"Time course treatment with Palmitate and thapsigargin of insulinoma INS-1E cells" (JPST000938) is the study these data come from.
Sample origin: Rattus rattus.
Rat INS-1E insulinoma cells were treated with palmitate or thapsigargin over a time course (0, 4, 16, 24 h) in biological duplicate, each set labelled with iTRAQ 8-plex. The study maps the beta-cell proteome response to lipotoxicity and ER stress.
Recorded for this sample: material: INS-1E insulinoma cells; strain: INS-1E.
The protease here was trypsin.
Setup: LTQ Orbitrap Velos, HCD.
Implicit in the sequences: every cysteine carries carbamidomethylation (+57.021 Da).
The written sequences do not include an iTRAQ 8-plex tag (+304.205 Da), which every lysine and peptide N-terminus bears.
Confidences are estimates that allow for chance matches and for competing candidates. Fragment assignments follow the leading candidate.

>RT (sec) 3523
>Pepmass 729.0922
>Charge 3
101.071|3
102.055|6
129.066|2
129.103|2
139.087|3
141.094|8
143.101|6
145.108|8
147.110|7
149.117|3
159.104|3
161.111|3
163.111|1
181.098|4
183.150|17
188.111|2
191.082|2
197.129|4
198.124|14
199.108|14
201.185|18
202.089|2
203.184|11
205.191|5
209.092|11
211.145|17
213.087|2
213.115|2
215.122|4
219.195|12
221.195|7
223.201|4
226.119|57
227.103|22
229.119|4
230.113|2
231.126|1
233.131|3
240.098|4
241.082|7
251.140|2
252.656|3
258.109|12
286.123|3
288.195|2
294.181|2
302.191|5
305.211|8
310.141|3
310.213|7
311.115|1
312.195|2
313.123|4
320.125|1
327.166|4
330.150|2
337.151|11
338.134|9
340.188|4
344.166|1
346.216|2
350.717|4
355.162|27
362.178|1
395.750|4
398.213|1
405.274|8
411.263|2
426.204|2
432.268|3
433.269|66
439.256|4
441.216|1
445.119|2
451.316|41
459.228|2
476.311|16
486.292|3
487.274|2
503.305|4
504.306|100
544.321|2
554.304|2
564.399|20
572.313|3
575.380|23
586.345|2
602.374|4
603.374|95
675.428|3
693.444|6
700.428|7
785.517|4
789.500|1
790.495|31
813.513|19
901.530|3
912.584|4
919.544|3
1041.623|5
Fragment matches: 101.071 (imm(Q)) | 102.055 (imm(E)) | 183.150 (PI-CO internal) | 197.129 (VP internal) | 198.124 (PQ-CO internal) | 199.108 (EP-CO internal) | 209.092 (EP-H2O internal) | 211.145 (PI internal) | 226.119 (PQ internal) | 227.103 (EP internal) | 229.119 (VE internal) | 230.113 (QE-CO internal) | 240.098 (QE-H2O internal) | 258.109 (QE internal) | 305.211 (tag ion) | 310.213 (VPI internal) | 337.151 (EPQ-H2O internal) | 340.188 (PEI internal) | 355.162 (EPQ internal) | 395.750 (y4++) | 405.274 (a1) | 433.269 (b1) | 439.256 (PIVE internal) | 451.316 (y1) | 476.311 (a2) | 486.292 (b2-H2O) | 487.274 (b2-NH3) | 504.306 (b2) | 564.399 (y2) | 575.380 (a3) | 586.345 (b3-NH3) | 603.374 (b3) | 675.428 (y3-H2O) | 693.444 (y3) | 700.428 (b4) | 785.517 (a5) | 790.495 (y4) | 813.513 (b5) | 901.530 (y5-H2O) | 912.584 (b6) | 919.544 (y5) | 1041.623 (b7)
Proposed peptide: QAVPIVEPQEPEIK, probability 99%
Formula: C85[13C]14H165N23[15N]2O29
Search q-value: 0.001
Source protein: Transcription factor 20 (Tcf20, A0A8I5YBI4)
Order taken from the database: P8-Q9